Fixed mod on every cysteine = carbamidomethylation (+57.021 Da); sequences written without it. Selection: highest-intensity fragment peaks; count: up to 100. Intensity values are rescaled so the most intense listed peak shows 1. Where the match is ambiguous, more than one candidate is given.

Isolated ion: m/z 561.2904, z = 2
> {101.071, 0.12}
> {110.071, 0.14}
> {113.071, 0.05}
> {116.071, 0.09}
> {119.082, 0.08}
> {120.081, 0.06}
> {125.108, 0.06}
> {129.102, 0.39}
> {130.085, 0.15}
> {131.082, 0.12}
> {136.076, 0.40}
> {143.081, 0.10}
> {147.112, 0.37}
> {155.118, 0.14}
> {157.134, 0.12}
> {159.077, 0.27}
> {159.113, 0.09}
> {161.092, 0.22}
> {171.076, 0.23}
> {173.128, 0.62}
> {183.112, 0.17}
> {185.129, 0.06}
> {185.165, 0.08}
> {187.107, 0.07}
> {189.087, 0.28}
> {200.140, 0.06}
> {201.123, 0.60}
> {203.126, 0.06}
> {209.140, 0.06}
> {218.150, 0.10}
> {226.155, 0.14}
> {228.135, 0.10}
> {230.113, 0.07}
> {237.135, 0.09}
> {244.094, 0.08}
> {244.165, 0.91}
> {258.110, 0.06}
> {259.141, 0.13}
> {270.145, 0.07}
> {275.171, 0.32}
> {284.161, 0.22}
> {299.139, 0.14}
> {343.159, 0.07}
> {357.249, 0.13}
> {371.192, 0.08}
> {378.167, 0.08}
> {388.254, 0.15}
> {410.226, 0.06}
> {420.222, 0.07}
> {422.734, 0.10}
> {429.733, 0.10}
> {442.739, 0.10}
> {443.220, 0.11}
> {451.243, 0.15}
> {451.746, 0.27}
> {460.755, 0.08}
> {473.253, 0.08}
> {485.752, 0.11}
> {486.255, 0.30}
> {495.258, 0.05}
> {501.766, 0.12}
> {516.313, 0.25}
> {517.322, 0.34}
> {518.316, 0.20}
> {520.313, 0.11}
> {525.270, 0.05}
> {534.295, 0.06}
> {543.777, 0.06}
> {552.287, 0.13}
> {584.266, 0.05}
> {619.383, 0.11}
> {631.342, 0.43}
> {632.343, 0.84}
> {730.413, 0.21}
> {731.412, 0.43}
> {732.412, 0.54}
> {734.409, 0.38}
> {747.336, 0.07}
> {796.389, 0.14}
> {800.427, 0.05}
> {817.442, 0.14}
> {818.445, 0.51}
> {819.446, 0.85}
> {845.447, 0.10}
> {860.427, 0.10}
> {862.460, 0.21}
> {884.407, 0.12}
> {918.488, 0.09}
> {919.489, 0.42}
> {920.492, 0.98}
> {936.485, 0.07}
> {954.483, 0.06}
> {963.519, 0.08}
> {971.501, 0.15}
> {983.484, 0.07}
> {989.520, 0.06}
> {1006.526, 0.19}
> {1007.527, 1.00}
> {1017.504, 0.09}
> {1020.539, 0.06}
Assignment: TGTQDVYLPK
Certainty: 90%
Mods: none
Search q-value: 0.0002
Residues the ladder does not order: none
Marked peaks: y(2) at 244.165; Imm-Y at 136.076; y(1)-H2O at 129.102; y(6) at 734.409; y(1) at 147.112; b(2) at 159.077; y(7) at 862.460; y(1)-NH3 at 130.085; y(2)-H2O at 226.155; y(3) at 357.249; precursor-H2O++ at 552.287; y(9)-H2O++ at 501.766; Imm-Q at 101.071; a(2) at 131.082; y(4) at 520.313; y(5) at 619.383; y(7)-NH3 at 845.447; b(8)-H2O at 860.427; y(7)-H2O++ at 422.734; y(8)-H2O++ at 473.253; int DVY at 378.167; y(8) at 963.519; b(7)-H2O at 747.336; int QDV at 343.159; y(9) at 1020.539; b(6)-H2O at 584.266
Looks chimeric with: LSTSVDGALGAK [z=2] - b(2) at 201.123; y(2) at 218.150; y(3) at 275.171; y(4) at 388.254; y(6) at 516.313; y(7) at 631.342; y(8) at 730.413; y(9) at 817.442; y(10) at 918.488

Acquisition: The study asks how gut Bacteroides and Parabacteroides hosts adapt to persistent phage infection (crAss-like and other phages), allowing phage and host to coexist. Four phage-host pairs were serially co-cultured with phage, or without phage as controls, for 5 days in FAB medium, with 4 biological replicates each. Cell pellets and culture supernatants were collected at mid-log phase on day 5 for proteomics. Digestion: trypsin. Peptides were fragmented with HCD and the spectra were recorded on Orbitrap Exploris 480.